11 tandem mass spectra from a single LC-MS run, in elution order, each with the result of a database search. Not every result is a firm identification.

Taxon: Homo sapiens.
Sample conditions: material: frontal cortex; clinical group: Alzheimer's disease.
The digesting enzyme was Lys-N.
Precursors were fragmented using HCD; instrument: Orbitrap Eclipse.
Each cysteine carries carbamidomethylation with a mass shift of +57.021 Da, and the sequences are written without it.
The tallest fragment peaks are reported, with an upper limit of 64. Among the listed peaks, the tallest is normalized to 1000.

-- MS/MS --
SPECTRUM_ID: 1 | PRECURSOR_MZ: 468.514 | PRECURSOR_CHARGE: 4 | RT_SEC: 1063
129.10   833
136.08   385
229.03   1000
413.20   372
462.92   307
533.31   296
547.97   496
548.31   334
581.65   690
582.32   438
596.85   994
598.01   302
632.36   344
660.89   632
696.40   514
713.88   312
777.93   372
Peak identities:
m/z 596.85: y9++
m/z 129.10: y1-H2O
m/z 581.65: y14+++
m/z 660.89: y10++
m/z 696.40: y11++
m/z 547.97: y13+++
m/z 136.08: immonium Y
m/z 777.93: y12++
Assignment: KTSYAQHQQVRQIRK
Match confidence: 0.90
Competing matches: nothing close
Order not fixed by the main ion series: H7-K15

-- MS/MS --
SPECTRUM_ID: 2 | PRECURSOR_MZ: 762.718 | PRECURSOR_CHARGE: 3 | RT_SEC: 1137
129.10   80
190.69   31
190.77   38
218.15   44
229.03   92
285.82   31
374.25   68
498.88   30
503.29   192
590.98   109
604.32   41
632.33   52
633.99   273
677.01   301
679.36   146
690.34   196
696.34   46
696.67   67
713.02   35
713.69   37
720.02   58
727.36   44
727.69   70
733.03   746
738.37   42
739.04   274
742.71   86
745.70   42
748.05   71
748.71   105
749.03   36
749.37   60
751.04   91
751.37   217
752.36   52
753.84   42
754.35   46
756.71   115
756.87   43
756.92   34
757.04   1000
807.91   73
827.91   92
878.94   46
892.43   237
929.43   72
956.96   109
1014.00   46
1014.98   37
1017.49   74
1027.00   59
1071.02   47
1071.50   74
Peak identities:
m/z 757.04: p-NH3+++
m/z 677.01: y16+++
m/z 633.99: y15+++
m/z 892.43: b14++
m/z 503.29: y4
m/z 679.36: y11++
m/z 756.71: p-H2O+++
m/z 956.96: b15++
m/z 827.91: b13++
m/z 1017.49: y8
m/z 807.91: y13++
m/z 929.43: b7
m/z 374.25: y3
m/z 720.02: y17+++
m/z 632.33: y5
m/z 1071.02: y17-NH3++
m/z 218.15: y2
Assignment: KEEERQEALRQQEEERKA
Match confidence: 0.90
Competing matches: nothing close
Order not fixed by the main ion series: E4-R5, Q6-E7, A8-R10, Q11-E13, K17-A18

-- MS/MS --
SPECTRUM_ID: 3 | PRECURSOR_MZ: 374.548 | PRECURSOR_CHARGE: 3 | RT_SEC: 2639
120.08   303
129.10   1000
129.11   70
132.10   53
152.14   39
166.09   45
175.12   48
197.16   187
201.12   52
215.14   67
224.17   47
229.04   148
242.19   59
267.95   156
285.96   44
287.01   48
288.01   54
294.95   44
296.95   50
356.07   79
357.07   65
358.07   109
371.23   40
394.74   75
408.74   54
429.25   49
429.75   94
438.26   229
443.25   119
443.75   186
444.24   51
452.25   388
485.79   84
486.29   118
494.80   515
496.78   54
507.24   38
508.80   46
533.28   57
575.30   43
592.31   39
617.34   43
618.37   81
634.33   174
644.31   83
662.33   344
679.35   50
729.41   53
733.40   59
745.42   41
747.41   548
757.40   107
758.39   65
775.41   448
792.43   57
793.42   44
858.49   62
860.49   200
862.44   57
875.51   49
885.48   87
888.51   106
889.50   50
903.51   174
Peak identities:
m/z 452.25: b8++
m/z 120.08: immonium F
m/z 443.75: b8-NH3++
m/z 903.51: b8
m/z 443.25: b8-H2O++
m/z 885.48: b8-H2O
m/z 129.11: immonium R
m/z 242.19: b2
m/z 733.40: y7-H2O
m/z 862.44: y8-H2O
m/z 408.74: b7++
m/z 201.12: y2-H2O
m/z 875.51: a8
m/z 224.17: b2-H2O
m/z 508.80: b9++
m/z 371.23: b3
Assignment: KIEAFRASLS
Match confidence: 0.95
Competing matches: nothing close
Order not fixed by the main ion series: K1-I2, A4-A7

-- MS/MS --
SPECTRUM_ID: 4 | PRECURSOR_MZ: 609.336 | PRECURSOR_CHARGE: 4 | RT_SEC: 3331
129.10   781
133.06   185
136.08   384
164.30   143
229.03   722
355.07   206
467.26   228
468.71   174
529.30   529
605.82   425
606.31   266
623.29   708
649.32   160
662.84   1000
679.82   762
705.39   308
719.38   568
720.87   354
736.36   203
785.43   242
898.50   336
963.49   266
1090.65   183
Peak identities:
m/z 662.84: b11++
m/z 719.38: b12++
m/z 529.30: y5
m/z 605.82: b10++
m/z 898.50: y8
m/z 785.43: y7
m/z 467.26: int. LQQP
Assignment: KQAQQQRNLDNIVLQQPRIGS
Match confidence: 0.90
Competing matches: nothing close
Order not fixed by the main ion series: K1-D10, P17-S21

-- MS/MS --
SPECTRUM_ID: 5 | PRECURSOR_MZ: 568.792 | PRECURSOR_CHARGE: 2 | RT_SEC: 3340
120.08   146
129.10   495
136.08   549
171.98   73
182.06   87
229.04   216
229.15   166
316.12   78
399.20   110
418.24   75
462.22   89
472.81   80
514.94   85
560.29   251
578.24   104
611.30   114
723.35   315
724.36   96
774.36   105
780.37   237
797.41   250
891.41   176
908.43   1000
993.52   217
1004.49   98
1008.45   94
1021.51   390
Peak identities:
m/z 908.43: b8
m/z 136.08: immonium Y
m/z 1021.51: b9
m/z 723.35: b6
m/z 560.29: b5
m/z 780.37: b7
m/z 993.52: a9
m/z 891.41: b8-NH3
m/z 229.15: y2
m/z 1004.49: b9-NH3
Assignment: KASCLYGQLP
Match confidence: 0.99
Competing matches: nothing close
Order not fixed by the main ion series: K1-L5

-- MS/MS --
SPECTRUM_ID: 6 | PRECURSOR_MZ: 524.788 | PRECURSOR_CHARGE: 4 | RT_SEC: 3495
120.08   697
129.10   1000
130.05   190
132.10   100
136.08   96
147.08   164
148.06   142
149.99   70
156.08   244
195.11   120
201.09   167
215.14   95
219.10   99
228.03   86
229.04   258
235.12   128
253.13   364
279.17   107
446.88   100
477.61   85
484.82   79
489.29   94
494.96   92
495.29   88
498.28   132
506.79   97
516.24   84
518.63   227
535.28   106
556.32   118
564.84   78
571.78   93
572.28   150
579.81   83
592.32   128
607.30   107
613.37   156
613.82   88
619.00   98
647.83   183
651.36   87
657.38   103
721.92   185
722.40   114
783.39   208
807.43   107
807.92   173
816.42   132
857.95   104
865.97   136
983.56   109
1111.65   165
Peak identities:
m/z 120.08: immonium F
m/z 253.13: y2
m/z 156.08: y1
m/z 807.92: b14-NH3++
m/z 865.97: b15++
m/z 816.42: b14++
m/z 235.12: y2-H2O
m/z 556.32: b4
m/z 807.43: b14-H2O++
m/z 651.36: b10-H2O++
Assignment: KWQIVHFHRSGAPSVLPH
Match confidence: 0.90
Competing matches: nothing close
Order not fixed by the main ion series: K1-I4, V5-S14

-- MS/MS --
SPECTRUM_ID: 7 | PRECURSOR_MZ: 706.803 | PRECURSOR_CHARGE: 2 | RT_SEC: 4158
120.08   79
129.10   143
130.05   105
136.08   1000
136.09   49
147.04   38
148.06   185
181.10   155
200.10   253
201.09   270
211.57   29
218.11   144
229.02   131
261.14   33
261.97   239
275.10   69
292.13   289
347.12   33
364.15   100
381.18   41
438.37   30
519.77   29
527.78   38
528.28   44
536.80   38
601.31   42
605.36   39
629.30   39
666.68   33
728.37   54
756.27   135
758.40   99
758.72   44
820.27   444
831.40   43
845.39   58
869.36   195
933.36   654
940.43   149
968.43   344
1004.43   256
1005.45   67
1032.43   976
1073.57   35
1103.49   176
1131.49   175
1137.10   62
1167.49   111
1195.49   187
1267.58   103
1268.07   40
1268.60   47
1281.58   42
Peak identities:
m/z 136.08: immonium Y
m/z 1032.43: b8
m/z 933.36: b7
m/z 820.27: b6
m/z 968.43: b8-CH4SO
m/z 292.13: int. YQ
m/z 201.09: y2-NH3
m/z 1004.43: a8
m/z 200.10: y2-H2O
m/z 869.36: b7-CH4SO
m/z 1195.49: b9
m/z 1131.49: b9-CH4SO
m/z 218.11: y2
m/z 756.27: b6-CH4SO
m/z 1167.49: a9
m/z 364.15: y3-NH3
m/z 381.18: y3
Assignment: [+42.0106]-M[+15.9949]DDREDLVYQA
Match confidence: 0.90
Competing matches: nothing close
Order not fixed by the main ion series: M1-D6, Q10-A11

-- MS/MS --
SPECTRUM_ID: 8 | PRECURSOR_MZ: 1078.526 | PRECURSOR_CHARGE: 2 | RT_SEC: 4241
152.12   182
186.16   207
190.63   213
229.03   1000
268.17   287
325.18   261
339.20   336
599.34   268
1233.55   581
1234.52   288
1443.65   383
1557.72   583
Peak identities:
m/z 1557.72: b17
m/z 1233.55: b14
m/z 1443.65: b16
m/z 339.20: int. PAVA
m/z 268.17: int. PAV
m/z 599.34: y6
m/z 325.18: int. PIN
Assignment: KEAAGGNDSSGATSPINPAVALE
Match confidence: 0.60
Competing matches: nothing close

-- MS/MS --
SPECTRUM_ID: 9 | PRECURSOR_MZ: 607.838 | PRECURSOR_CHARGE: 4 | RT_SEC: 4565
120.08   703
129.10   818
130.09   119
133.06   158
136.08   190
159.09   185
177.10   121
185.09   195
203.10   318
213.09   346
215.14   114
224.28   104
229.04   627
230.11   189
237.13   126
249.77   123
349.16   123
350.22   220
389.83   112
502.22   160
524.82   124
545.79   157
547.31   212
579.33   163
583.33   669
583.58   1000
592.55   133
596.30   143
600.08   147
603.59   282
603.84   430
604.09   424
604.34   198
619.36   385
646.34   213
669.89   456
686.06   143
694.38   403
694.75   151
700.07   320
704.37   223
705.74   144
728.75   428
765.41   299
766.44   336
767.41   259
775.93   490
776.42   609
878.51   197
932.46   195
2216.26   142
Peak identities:
m/z 129.10: y1-H2O
m/z 120.08: immonium F
m/z 775.93: b14++
m/z 669.89: b12++
m/z 603.84: p-NH3++++ M+1
m/z 604.09: p-NH3++++ M+2
m/z 694.38: y6
m/z 619.36: b11++
m/z 765.41: y7
m/z 603.59: p-NH3++++
m/z 767.41: y21+++
m/z 547.31: y5
m/z 878.51: y8
m/z 545.79: y10++
m/z 130.09: y1-NH3
Assignment: KNIHGIRTGLFTPDLAFEATVK
Match confidence: 0.90
Competing matches: nothing close
Order not fixed by the main ion series: N2-F11, P13-D14, E18-K22

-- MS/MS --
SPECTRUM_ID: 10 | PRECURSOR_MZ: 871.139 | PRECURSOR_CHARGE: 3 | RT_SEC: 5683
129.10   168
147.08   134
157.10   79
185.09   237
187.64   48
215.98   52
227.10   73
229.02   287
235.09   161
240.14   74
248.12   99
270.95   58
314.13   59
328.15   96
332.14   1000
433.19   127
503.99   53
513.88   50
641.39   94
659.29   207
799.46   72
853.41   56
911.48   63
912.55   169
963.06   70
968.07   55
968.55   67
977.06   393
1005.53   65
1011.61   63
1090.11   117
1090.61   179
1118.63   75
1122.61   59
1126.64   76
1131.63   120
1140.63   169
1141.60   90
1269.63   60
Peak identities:
m/z 332.14: y3
m/z 977.06: b19++
m/z 185.09: int. PS
m/z 659.29: y6
m/z 1090.61: b21++ M+1
m/z 912.55: b9
m/z 1140.63: b22++
m/z 235.09: y2
m/z 433.19: y4
m/z 1131.63: b22-H2O++
m/z 1090.11: b21++
m/z 328.15: int. PET
m/z 641.39: b6
m/z 157.10: int. PS-CO
m/z 240.14: b2-NH3
m/z 227.10: int. EP
m/z 799.46: b8
m/z 968.55: b19-NH3++
m/z 1011.61: b10
m/z 314.13: y3-H2O
Assignment: KQIASLTGLVQSALLRGSEPETPSE
Match confidence: 0.90
Competing matches: nothing close
Order not fixed by the main ion series: K1-L6, T7-G8, Q11-E19, P20-E21, S24-E25

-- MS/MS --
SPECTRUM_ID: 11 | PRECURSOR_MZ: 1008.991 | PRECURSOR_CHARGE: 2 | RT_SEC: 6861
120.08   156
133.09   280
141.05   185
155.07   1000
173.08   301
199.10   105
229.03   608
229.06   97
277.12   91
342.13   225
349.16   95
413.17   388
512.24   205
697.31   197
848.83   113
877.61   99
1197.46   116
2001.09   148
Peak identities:
m/z 413.17: b4
m/z 342.13: b3
m/z 512.24: b5
m/z 697.31: b7
m/z 120.08: immonium F
Assignment: [+42.0106]-SDPAVNAQLDGIISDFEAL
Match confidence: 0.60
Competing matches: nothing close